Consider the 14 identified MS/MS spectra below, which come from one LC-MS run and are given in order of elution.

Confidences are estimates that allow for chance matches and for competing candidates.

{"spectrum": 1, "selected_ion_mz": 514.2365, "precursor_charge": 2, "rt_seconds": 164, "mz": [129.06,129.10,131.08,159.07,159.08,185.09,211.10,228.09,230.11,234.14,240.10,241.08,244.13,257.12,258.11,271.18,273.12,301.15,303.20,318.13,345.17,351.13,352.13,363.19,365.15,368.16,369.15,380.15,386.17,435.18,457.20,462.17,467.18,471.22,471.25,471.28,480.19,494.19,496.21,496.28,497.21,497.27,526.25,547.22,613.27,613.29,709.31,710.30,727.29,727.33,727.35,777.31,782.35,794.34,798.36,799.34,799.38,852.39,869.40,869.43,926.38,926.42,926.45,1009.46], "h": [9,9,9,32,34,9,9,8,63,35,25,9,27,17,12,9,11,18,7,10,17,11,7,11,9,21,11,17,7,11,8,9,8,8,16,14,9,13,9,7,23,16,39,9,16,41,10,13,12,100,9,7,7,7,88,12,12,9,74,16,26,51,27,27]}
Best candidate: TGAANSYESK
Probability: 0.99
PTMs: none | Elemental formula: C42H66N12O18 | Monoisotopic mass: 1026.4618 Da | Precursor mass error: -3.3 ppm | Backbone bonds with an ion: 8 of 9 | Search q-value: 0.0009
Fragment annotation: 129.10 is y1-18; 131.08 is a2; 159.08 is b2; 230.11 is b3; 234.14 is y2; 301.15 is b4; 345.17 is y3-18; 363.19 is y3; 365.15 is internal NSY; 380.15 is internal SYE; 467.18 is internal SYES; 494.19 is internal NSYE; 526.25 is y4; 613.29 is y5; 709.31 is y6-18; 710.30 is y6-17; 727.33 is y6; 777.31 is b8-17; 794.34 is b8; 798.36 is y7; 852.39 is y8-17; 869.40 is y8; 926.42 is y9

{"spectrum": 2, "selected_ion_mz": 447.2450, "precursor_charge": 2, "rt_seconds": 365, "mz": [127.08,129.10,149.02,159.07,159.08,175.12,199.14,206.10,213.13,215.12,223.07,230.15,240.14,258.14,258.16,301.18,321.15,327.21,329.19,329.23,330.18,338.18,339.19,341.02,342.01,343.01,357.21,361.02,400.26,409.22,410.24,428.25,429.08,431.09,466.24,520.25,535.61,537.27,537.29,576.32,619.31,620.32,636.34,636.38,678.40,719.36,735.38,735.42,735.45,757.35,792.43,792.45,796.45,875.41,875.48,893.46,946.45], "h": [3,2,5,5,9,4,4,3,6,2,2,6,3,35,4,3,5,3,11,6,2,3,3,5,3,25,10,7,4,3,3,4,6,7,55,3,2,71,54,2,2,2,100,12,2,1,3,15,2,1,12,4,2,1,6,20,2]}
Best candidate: TGVVAGAYR
Probability: 0.99
PTMs: none | Elemental formula: C39H64N12O12 | Monoisotopic mass: 892.4767 Da | Precursor mass error: -1.4 ppm | Backbone bonds with an ion: 8 of 8 | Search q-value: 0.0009
Fragment annotation: 159.08 is b2; 175.12 is y1; 199.14 is internal VV; 230.15 is a3; 240.14 is b3-18; 258.14 is b3; 321.15 is y2-17; 338.18 is y2; 357.21 is b4; 400.26 is a5; 409.22 is y3; 410.24 is b5-18; 428.25 is b5; 466.24 is y4; 520.25 is y5-17; 537.27 is y5; 619.31 is y6-17; 636.34 is y6; 719.36 is b8; 735.42 is y7; 792.43 is y8

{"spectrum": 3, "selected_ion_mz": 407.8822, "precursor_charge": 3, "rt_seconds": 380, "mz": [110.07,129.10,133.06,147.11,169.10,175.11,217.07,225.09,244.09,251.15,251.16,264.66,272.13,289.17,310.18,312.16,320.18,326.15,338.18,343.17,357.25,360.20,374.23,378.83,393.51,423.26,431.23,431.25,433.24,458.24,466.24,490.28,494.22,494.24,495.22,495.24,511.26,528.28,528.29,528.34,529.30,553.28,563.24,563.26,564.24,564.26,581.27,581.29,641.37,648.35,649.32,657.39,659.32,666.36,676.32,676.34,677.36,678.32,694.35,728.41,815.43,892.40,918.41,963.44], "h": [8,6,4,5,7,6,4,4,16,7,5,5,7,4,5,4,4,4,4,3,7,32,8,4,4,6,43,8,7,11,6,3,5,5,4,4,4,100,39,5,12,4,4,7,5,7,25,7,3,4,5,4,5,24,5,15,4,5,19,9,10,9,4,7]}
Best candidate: DQIHSIPAANR
Probability: 0.99
PTMs: none | Elemental formula: C51H84N18O17 | Monoisotopic mass: 1220.6262 Da | Precursor mass error: -1.2 ppm | Backbone bonds with an ion: 8 of 10 | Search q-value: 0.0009
Fragment annotation: 244.09 is b2; 289.17 is y2; 338.18 is internal IHS; 343.17 is y3-17; 360.20 is y3; 431.23 is y4; 433.24 is y8^2+; 458.24 is b9-18^2+; 466.24 is a4; 494.24 is b4; 511.26 is y5-17; 528.29 is y5; 563.26 is b5-18; 564.24 is b5-17; 581.27 is b5; 641.37 is y6; 666.36 is a6; 676.34 is b6-18; 694.35 is b6; 728.41 is y7

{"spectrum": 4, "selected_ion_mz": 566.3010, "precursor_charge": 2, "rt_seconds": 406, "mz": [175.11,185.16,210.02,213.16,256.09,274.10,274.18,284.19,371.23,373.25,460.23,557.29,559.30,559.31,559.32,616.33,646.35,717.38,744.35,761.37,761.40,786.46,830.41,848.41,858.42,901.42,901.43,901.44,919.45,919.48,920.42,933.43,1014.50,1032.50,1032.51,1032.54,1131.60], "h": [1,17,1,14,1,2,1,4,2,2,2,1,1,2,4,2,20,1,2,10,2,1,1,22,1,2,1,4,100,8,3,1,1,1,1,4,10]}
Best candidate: VIASDSGEVVR
Probability: 0.99
PTMs: none | Elemental formula: C47H82N14O18 | Monoisotopic mass: 1130.5932 Da | Precursor mass error: -5.0 ppm | Backbone bonds with an ion: 8 of 10 | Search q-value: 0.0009
Fragment annotation: 185.16 is a2; 213.16 is b2; 256.09 is internal ASD-18; 274.10 is internal ASD; 274.18 is y2; 284.19 is b3; 371.23 is b4; 373.25 is y3; 460.23 is y9^2+; 557.29 is precursor-18^2+; 559.32 is y5; 646.35 is y6; 744.35 is y7-17; 761.37 is y7; 848.41 is y8; 858.42 is b9; 901.44 is y9-18; 919.45 is y9; 1032.54 is y10; 1131.60 is precursor

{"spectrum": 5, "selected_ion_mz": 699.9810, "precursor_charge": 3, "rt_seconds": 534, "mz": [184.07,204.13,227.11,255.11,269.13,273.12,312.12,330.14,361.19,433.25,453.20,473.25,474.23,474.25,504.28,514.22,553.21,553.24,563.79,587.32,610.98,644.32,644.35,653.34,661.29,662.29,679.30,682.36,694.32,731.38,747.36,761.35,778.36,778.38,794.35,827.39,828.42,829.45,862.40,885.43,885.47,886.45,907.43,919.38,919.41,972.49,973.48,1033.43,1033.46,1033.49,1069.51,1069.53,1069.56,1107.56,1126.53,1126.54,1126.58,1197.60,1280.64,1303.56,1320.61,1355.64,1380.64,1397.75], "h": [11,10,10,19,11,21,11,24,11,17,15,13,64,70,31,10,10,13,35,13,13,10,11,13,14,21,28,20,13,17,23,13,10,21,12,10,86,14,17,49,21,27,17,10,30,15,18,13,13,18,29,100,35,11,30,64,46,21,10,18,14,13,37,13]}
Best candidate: YSGSGNLVTDANGDNEATQGK
Probability: 0.90
PTMs: none | Elemental formula: C84H132N26O37 | Monoisotopic mass: 2096.9247 Da | Precursor mass error: -1.7 ppm | Backbone bonds with an ion: 9 of 20 | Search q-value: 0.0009
Fragment annotation: 204.13 is y2; 433.25 is y4; 504.28 is y5; 661.29 is b7-18; 662.29 is b7-17; 679.30 is b7; 694.32 is precursor-17^3+; 747.36 is y7; 761.35 is b8-17; 778.38 is b8; 862.40 is y8; 919.41 is y9; 1033.46 is y10; 1303.56 is y13-17

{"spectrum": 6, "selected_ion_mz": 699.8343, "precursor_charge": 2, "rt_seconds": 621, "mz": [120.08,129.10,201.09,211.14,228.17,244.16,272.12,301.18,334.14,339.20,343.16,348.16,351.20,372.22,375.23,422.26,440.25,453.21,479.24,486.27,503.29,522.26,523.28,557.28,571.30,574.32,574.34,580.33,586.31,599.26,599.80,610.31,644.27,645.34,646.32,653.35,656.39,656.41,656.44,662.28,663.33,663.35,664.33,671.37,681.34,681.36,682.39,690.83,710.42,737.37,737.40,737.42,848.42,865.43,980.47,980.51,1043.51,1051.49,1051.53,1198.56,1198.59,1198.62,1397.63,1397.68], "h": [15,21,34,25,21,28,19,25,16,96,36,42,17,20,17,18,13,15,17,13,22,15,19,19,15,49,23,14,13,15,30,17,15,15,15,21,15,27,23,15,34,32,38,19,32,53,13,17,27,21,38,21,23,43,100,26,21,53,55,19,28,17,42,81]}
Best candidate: AEFADQYAQSIR
Probability: 0.99
PTMs: none | Elemental formula: C61H91N17O21 | Monoisotopic mass: 1397.6575 Da | Precursor mass error: -2.5 ppm | Backbone bonds with an ion: 8 of 11 | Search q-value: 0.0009
Fragment annotation: 120.08 is Imm-F; 201.09 is b2; 334.14 is internal FAD; 348.16 is b3; 375.23 is y3; 486.27 is y4-17; 503.29 is y4; 574.32 is y5; 599.80 is y10^2+; 644.27 is b6-18; 662.28 is b6; 664.33 is y11^2+; 690.83 is precursor-18^2+; 737.40 is y6; 848.42 is y7-17; 980.47 is y8; 1051.53 is y9; 1198.59 is y10

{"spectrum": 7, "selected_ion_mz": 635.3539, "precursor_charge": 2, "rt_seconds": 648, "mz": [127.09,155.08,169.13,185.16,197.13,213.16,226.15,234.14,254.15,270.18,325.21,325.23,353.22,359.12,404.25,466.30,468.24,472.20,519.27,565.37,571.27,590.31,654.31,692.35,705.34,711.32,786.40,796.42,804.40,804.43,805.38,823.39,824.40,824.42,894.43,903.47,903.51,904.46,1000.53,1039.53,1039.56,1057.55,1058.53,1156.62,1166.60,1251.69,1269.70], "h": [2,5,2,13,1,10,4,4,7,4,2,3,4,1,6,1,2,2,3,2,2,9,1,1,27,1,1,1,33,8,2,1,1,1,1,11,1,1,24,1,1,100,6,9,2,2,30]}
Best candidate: IVGPVVDADGISK
Probability: 0.99
PTMs: none | Elemental formula: C56H96N14O19 | Monoisotopic mass: 1268.6976 Da | Precursor mass error: -3.4 ppm | Backbone bonds with an ion: 10 of 12 | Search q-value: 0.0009
Fragment annotation: 127.09 is internal GP-28; 155.08 is internal GP; 169.13 is internal PV-28; 185.16 is a2; 197.13 is internal PV; 213.16 is b2; 234.14 is y2; 254.15 is internal VGP; 270.18 is b3; 353.22 is internal VGPV; 359.12 is internal DADG; 404.25 is y4; 466.30 is b5; 519.27 is y5; 565.37 is b6; 590.31 is y6; 705.34 is y7; 786.40 is y8-18; 804.40 is y8; 903.47 is y9; 1000.53 is y10; 1039.53 is y11-18; 1057.55 is y11; 1156.62 is y12; 1269.70 is precursor

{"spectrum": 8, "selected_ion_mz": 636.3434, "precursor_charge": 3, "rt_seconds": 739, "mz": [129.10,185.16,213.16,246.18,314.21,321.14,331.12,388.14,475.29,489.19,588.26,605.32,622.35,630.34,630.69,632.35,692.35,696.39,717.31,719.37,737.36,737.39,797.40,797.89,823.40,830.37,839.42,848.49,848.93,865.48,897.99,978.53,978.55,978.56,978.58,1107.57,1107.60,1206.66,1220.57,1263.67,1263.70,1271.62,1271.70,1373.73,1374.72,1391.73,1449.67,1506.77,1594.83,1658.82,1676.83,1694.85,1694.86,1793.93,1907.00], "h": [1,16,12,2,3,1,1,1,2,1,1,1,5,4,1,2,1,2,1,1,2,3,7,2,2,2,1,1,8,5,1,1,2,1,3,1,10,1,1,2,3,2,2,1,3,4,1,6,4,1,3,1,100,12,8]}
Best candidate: IVTSDQGVELKDFTQVK
Probability: 0.99
PTMs: none | Elemental formula: C84H139N21O29 | Monoisotopic mass: 1906.0048 Da | Precursor mass error: +1.9 ppm | Backbone bonds with an ion: 14 of 16 | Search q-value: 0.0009
Fragment annotation: 129.10 is y1-18; 185.16 is a2; 213.16 is b2; 246.18 is y2; 314.21 is b3; 331.12 is internal SDQ; 388.14 is internal SDQG; 475.29 is y4; 605.32 is y5-17; 622.35 is y5; 630.34 is precursor-18^3+; 632.35 is y11^2+; 696.39 is y12^2+; 719.37 is y6-18; 737.39 is y6; 797.40 is y14^2+; 839.42 is y15-17^2+; 865.48 is y7; 978.56 is y8; 1107.60 is y9; 1206.66 is y10; 1263.70 is y11; 1373.73 is y12-18; 1374.72 is y12-17; 1391.73 is y12; 1506.77 is y13; 1676.83 is y15-18; 1694.86 is y15; 1793.93 is y16; 1907.00 is precursor

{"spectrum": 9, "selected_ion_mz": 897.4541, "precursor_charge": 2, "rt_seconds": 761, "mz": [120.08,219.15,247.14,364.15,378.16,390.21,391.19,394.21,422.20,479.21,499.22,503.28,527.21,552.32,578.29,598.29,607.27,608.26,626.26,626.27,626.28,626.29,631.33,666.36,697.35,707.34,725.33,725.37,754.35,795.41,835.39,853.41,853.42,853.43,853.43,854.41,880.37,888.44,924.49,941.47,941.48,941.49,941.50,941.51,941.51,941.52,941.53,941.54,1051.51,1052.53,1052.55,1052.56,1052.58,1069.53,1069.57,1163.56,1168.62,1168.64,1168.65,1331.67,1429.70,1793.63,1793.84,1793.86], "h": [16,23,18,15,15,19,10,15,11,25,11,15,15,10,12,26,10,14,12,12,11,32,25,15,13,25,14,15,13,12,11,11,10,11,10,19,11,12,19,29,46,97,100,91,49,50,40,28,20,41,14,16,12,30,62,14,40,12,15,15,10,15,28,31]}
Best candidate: VFTDYVQPNVQLNEK
Probability: 0.99
PTMs: none | Elemental formula: C81H124N20O26 | Monoisotopic mass: 1792.8996 Da | Precursor mass error: -3.3 ppm | Backbone bonds with an ion: 7 of 14 | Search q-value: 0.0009
Fragment annotation: 120.08 is Imm-F; 219.15 is a2; 247.14 is b2; 378.16 is internal DYV; 391.19 is internal YVQ; 479.21 is internal TDYV; 503.28 is y4; 527.21 is internal FTDY; 598.29 is a5; 608.26 is b5-18; 626.28 is b5; 631.33 is y5; 666.36 is y11^2+; 707.34 is b6-18; 835.39 is b7-18; 853.41 is b7; 888.44 is precursor-18^2+; 924.49 is y8-17; 941.51 is y8; 1052.53 is y9-17; 1069.57 is y9; 1163.56 is b10; 1168.64 is y10; 1331.67 is y11; 1429.70 is y12-17

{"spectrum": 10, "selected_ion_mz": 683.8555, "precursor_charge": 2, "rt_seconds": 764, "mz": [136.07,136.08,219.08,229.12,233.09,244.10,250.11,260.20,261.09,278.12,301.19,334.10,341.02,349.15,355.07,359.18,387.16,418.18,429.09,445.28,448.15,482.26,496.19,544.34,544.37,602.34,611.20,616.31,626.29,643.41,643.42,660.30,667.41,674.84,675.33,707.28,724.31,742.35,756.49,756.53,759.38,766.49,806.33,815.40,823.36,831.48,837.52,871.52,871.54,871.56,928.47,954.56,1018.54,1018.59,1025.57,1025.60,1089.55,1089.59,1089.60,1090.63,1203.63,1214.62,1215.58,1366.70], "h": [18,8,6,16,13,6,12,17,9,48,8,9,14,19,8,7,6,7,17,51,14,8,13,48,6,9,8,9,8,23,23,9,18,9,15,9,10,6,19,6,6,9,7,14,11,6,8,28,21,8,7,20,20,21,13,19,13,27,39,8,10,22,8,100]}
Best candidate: YNAM[Oxidation]DLVVGQLK
Probability: 0.99
PTMs: oxidation on M4 | Elemental formula: C60H99N15O19S | Monoisotopic mass: 1365.6962 Da | Precursor mass error: +0.2 ppm | Backbone bonds with an ion: 9 of 11 | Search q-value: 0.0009
Fragment annotation: 136.07 is Imm-Y; 219.08 is internal AM[Oxidation]; 260.20 is y2; 261.09 is b2-17; 278.12 is b2; 334.10 is internal AM[Oxidation]D; 349.15 is b3; 445.28 is y4; 448.15 is internal NAM[Oxidation]D; 496.19 is b4; 544.34 is y5; 611.20 is b5; 643.41 is y6; 660.30 is b6-64; 674.84 is precursor-18^2+; 675.33 is precursor-17^2+; 707.28 is b6-17; 724.31 is b6; 756.49 is y7; 806.33 is b7-17; 823.36 is b7; 871.52 is y8; 954.56 is y9-64; 1025.60 is y10-64; 1089.60 is y10; 1203.63 is y11; 1366.70 is precursor

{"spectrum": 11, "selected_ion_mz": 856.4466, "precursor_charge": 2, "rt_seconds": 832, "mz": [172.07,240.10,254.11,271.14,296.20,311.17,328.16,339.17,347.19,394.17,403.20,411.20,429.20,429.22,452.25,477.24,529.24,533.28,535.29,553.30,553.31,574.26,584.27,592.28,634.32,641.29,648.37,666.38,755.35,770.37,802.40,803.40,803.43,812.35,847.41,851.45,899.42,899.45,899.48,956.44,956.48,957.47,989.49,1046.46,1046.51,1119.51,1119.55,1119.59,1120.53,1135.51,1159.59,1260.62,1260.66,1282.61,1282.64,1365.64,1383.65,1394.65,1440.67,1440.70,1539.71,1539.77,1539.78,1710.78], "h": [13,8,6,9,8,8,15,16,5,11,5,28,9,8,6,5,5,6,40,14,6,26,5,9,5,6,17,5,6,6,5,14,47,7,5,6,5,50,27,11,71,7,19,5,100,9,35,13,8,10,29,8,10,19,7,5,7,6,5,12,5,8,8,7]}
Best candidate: [Gln->pyro-Glu]-QQVLTIGGEPSTTIER
Probability: 0.90
PTMs: cyclisation to pyroglutamate on the N-terminus | Elemental formula: C73H122N20O27 | Monoisotopic mass: 1710.8788 Da | Precursor mass error: -0.1 ppm | Backbone bonds with an ion: 7 of 15 | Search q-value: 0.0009
Fragment annotation: 240.10 is b2; 311.17 is a3; 339.17 is b3; 452.25 is b4; 535.29 is b5-18; 553.30 is b5; 648.37 is b6-18; 666.38 is b6; 803.43 is y7; 989.49 is y9; 1046.51 is y10; 1159.59 is y11; 1260.66 is y12

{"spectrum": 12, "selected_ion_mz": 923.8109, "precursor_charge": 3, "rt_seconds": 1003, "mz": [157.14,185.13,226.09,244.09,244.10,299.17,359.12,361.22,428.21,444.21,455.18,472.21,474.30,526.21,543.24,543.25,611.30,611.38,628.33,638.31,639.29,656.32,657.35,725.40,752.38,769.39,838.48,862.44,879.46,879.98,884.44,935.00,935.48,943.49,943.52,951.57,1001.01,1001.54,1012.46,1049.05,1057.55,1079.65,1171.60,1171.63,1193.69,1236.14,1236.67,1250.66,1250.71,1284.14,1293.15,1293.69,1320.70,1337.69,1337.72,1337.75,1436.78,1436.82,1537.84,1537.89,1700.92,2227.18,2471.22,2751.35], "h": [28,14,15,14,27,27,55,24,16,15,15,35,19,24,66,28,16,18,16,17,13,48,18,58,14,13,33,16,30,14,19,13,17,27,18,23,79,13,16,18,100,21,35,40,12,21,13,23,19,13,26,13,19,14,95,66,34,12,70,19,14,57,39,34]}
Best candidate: AINEDILDQGYTVSGNQLINHLSVR
Probability: 0.99
PTMs: none | Elemental formula: C119H193N35O41 | Monoisotopic mass: 2768.4093 Da | Precursor mass error: +0.6 ppm | Backbone bonds with an ion: 19 of 24 | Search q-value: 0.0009
Fragment annotation: 157.14 is a2; 185.13 is b2; 299.17 is b3; 359.12 is internal NED; 361.22 is y3; 428.21 is b4; 474.30 is y4; 526.21 is b5-17; 543.24 is b5; 628.33 is a6; 638.31 is b6-18; 639.29 is b6-17; 656.32 is b6; 725.40 is y6; 752.38 is b7-17; 769.39 is b7; 838.48 is y7; 879.46 is y16^2+; 884.44 is b8; 943.49 is y17^2+; 951.57 is y8; 1001.01 is y18^2+; 1049.05 is y19-17^2+; 1057.55 is y19^2+; 1171.60 is y21^2+; 1193.69 is y10; 1236.14 is y22^2+; 1250.71 is y11; 1284.14 is y23-18^2+; 1293.15 is y23^2+; 1320.70 is y12-17; 1337.72 is y12; 1436.78 is y13; 1537.84 is y14; 1700.92 is y15; 2227.18 is y20; 2471.22 is y22

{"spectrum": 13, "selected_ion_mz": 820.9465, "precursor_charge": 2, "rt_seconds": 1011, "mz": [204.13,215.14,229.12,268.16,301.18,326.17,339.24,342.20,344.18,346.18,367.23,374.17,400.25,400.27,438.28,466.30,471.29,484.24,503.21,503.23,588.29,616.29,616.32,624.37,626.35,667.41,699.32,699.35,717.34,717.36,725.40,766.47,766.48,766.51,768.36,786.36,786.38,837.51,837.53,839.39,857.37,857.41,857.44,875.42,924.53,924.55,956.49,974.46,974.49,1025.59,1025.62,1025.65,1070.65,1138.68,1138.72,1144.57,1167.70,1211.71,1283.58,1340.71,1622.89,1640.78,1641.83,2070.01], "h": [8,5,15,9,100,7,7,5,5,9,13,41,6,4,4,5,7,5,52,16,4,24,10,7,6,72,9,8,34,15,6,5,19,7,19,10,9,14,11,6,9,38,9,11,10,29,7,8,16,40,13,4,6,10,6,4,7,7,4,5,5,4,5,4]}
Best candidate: [Gln->pyro-Glu]-QYVELTSAVPVAVPGK
Probability: 0.99
PTMs: cyclisation to pyroglutamate on the N-terminus | Elemental formula: C76H121N17O23 | Monoisotopic mass: 1639.8821 Da | Precursor mass error: -2.2 ppm | Backbone bonds with an ion: 11 of 15 | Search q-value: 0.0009
Fragment annotation: 204.13 is y2; 215.14 is internal LT; 229.12 is internal VE; 268.16 is internal AVP; 301.18 is y3; 326.17 is internal ELT-18; 342.20 is internal VEL; 344.18 is internal ELT; 346.18 is a3; 367.23 is internal AVPV; 374.17 is b3; 400.25 is y4; 471.29 is y5; 503.21 is b4; 616.29 is b5; 667.41 is y7; 699.35 is b6-18; 717.34 is b6; 766.48 is y8; 786.36 is b7-18; 837.51 is y9; 857.41 is b8-18; 875.42 is b8; 924.55 is y10; 956.49 is b9-18; 974.49 is b9; 1025.59 is y11; 1138.68 is y12; 1340.71 is b13

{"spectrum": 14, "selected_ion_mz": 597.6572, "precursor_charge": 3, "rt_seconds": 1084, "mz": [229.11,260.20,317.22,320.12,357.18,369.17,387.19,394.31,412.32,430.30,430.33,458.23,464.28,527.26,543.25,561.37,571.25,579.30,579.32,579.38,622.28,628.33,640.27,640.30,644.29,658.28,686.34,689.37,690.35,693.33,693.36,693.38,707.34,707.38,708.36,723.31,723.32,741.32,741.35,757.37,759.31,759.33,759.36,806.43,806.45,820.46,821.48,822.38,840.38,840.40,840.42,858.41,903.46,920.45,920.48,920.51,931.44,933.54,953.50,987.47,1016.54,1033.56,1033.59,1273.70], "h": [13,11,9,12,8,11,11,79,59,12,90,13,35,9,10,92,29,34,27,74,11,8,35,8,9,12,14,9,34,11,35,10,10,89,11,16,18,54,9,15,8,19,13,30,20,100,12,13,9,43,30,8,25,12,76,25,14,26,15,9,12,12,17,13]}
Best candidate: LDGTIADATLLQDGFLK
Probability: 0.99
PTMs: none | Elemental formula: C80H131N19O27 | Monoisotopic mass: 1789.9462 Da | Precursor mass error: +2.0 ppm | Backbone bonds with an ion: 10 of 16 | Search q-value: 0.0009
Fragment annotation: 229.11 is b2; 260.20 is y2; 320.12 is internal DGF; 357.18 is internal LQD; 369.17 is b4-18; 387.19 is b4; 464.28 is y4; 579.30 is y5; 686.34 is b7; 689.37 is y6-18; 690.35 is y6-17; 707.38 is y6; 757.37 is b8; 820.46 is y7; 840.40 is b9-18; 858.41 is b9; 933.54 is y8; 953.50 is b10-18; 1273.70 is y12-18

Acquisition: Material from Pseudomonas syringae was analysed. The enzyme used for digestion was trypsin. The peptides were measured on TripleTOF 5600.